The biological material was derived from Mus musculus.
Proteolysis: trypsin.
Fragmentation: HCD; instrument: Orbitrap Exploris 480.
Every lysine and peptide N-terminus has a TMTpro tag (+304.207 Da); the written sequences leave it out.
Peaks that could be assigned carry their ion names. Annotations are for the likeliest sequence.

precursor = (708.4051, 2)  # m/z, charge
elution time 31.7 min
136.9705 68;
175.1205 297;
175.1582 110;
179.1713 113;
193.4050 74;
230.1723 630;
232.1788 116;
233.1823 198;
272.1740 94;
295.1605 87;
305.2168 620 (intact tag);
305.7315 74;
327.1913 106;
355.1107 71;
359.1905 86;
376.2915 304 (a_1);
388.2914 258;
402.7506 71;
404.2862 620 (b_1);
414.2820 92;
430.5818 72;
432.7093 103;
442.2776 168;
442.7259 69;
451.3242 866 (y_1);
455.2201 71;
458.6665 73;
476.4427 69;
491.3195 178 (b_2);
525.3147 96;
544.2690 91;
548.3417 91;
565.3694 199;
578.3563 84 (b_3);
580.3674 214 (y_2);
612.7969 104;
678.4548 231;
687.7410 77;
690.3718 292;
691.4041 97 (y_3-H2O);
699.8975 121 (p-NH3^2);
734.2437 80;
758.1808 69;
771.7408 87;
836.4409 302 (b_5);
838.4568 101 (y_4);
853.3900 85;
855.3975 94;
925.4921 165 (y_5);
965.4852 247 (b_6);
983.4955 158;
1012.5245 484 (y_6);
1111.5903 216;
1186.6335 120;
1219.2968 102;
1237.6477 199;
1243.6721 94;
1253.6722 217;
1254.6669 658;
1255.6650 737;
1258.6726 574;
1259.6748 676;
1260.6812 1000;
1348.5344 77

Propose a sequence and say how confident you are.
1) VSSEEEK, 0.99

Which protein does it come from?
Unconventional prefoldin RPB5 interactor (Uri1, Q3TLD5), residues 240 to 246; number of other genes with the same peptide: 1.

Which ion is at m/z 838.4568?
The ion observed at m/z 838.4568 is y_4. It represents the last 4 residues (EEEK), charge 1+.

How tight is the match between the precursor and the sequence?
The computed m/z is 708.3973; the error is therefore +11.0 ppm.